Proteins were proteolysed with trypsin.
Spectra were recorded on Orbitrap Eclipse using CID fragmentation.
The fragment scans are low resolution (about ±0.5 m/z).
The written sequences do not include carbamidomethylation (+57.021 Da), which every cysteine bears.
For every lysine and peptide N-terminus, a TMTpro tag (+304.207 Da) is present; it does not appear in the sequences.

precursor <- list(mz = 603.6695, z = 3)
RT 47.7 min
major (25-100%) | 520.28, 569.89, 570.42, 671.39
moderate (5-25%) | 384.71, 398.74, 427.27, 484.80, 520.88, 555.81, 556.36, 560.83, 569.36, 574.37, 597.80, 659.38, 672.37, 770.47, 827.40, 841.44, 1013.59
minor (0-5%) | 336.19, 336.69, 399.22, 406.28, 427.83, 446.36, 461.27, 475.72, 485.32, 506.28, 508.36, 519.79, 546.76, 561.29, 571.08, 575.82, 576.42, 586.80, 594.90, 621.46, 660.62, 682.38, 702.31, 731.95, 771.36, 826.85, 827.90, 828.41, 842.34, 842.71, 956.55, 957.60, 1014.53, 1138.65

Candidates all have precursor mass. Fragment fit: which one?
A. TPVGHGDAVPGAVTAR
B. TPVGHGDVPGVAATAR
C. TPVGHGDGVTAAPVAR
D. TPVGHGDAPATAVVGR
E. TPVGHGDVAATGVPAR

Option A, TPVGHGDAVPGAVTAR. Matched b and y fragment ions: 20 for A, 12 for B, 10 for C, 12 for D and 14 for E.

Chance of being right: 99%
Fragment assignments:
* 398.74 = b5²⁺
* 406.28 = b1
* 427.27 = b6²⁺
* 484.80 = b7²⁺
* 520.28 = b8²⁺
* 556.36 = y6-H2O
* 560.83 = b9-H2O²⁺
* 569.89 = b9²⁺
* 575.82 = y12²⁺
* 597.80 = precursor-H2O³⁺
* 659.38 = b4
* 671.39 = y7
* 672.37 = y7 isotope
* 702.31 = y15²⁺
* 770.47 = y8
* 771.36 = y8 isotope
* 841.44 = y9
* 842.34 = y9 isotope
* 956.55 = y10
* 957.60 = y10 isotope
* 1013.59 = y11
* 1014.53 = y11 isotope
* 1138.65 = b9